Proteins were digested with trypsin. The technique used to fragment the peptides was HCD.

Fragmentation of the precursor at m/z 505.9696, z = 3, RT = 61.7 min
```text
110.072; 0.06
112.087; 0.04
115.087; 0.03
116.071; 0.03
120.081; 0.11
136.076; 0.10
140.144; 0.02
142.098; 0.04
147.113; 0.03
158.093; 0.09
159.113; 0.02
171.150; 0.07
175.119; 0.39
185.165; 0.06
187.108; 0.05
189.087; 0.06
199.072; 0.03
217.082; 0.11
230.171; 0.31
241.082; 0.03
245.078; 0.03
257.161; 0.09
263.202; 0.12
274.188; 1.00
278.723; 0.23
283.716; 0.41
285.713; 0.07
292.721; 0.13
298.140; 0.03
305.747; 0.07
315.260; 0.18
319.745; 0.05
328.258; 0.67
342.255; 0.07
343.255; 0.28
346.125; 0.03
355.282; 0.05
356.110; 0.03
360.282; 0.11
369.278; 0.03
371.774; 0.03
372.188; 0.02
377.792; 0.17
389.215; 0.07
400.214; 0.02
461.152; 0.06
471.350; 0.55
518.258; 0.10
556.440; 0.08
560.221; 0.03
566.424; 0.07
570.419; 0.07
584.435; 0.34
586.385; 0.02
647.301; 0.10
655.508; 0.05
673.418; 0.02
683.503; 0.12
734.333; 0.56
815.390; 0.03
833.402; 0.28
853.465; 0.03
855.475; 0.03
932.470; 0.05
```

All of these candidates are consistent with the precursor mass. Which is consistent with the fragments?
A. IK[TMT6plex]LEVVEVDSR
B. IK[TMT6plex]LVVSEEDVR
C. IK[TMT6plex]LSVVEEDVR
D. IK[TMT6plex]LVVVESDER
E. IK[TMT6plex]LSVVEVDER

Choose B, IK[TMT6plex]LVVSEEDVR.

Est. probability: 0.99
Peak labels: 175.119: y1 +R; 274.188: y2 +V; 389.215: y3 +D; 518.258: y4 +E; 647.301: y5 +E; 734.333: y6 +S; 833.402: y7 +V; 932.470: y8 +V; 471.350: b2 +IK[TMT6plex]; 584.435: b3 +L; 292.721: b3++; 683.503: b4 +V; 342.255: b4++; 158.093: y1-NH3; 257.161: y2-NH3; 372.188: y3-NH3; 815.390: y7-H2O; 566.424: b3-H2O; 283.716: b3-H2O++; 556.440: a3; 655.508: a4; 159.113: internal VS-CO; 187.108: internal VS; 189.087: internal SE-CO; 199.072: internal SE-H2O; 217.082: internal SE; 245.078: internal ED; 346.125: internal SEE; 461.152: internal SEED; 570.419: internal K[TMT6plex]LV; 112.087: Imm-R-NH3; 230.171: cleaved tag